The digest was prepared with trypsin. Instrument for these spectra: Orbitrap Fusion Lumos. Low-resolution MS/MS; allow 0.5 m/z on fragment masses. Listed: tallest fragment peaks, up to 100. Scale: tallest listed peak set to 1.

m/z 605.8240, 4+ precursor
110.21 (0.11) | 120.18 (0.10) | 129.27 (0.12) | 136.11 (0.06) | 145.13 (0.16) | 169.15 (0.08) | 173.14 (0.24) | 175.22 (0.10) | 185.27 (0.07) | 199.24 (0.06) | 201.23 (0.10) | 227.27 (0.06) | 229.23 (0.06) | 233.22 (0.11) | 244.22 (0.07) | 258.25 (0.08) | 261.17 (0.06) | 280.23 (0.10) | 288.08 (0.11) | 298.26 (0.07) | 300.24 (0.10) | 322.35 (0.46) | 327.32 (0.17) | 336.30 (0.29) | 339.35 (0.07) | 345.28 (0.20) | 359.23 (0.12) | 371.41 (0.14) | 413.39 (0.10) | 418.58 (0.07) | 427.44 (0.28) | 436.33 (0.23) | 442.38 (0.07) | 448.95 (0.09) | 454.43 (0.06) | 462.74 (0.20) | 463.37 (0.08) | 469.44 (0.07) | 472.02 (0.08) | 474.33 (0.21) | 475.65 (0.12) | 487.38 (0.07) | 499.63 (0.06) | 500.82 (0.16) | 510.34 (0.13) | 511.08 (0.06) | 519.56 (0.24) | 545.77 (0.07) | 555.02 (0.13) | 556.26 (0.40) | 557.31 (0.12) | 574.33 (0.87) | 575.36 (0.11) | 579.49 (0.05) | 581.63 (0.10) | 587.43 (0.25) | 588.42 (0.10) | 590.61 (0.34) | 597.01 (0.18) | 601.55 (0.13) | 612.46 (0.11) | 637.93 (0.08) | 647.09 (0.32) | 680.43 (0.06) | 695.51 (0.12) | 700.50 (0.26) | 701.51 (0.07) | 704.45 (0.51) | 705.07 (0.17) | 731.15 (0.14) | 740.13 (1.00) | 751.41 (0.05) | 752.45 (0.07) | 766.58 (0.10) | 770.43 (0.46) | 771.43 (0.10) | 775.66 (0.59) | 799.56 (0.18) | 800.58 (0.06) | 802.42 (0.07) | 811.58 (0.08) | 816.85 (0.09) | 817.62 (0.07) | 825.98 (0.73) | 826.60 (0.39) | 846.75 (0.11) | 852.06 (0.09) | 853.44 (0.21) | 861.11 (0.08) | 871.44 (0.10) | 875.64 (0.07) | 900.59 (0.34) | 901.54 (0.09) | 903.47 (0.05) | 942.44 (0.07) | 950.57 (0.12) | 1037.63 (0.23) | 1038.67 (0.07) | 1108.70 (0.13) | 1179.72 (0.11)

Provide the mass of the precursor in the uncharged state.
Result 2419.267 Da; calc: (m/z − 1.00728) × 4.

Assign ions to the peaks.
| m/z | ion |
|---|---|
| 175.22 | y1 |
| 345.28 | y3 |
| 173.14 | y3++ |
| 474.33 | y4 |
| 587.43 | y5 |
| 700.50 | y6 |
| 799.56 | y7 |
| 900.59 | y8 |
| 1037.63 | y9 |
| 519.56 | y9++ |
| 1108.70 | y10 |
| 555.02 | y10++ |
| 1179.72 | y11 |
| 590.61 | y11++ |
| 647.09 | y12++ |
| 704.45 | y13++ |
| 740.13 | y14++ |
| 775.66 | y15++ |
| 825.98 | y16++ |
| 875.64 | y17++ |
| 129.27 | b2++ |
| 487.38 | b4 |
| 244.22 | b4++ |
| 574.33 | b5 |
| 336.30 | b6++ |
| 770.43 | b7 |
| 871.44 | b8 |
| 436.33 | b8++ |
| 942.44 | b9 |
| 472.02 | b9++ |
| 811.58 | b16++ |
| 861.11 | b17++ |
| 327.32 | y3-H2O |
| 731.15 | y14-H2O++ |
| 853.44 | b8-H2O |
| 802.42 | b16-H2O++ |
| 852.06 | b17-H2O++ |
| 229.23 | a2 |
| 612.46 | b12-H2O++ or b18+++ |
| 601.55 | parent-H2O++++ |
| 110.21 | imm. H |
| 575.36 | b5 isotope |
| 588.42 | y5 isotope |
| 701.51 | y6 isotope |
| 771.43 | b7 isotope |
| 800.58 | y7 isotope |
| 901.54 | y8 isotope |

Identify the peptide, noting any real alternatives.
KQDDSPVTAADIAAHTVILEGLR
P(correct): 99%

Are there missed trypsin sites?
1, C-terminal to K1.

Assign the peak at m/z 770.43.
The peak at m/z 770.43 is the ion b7, which here means the first 7 residues (KQDDSPV), charge 1+.

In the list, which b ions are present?
b2, b4, b5, b6, b7, b8, b9, b16 and b17.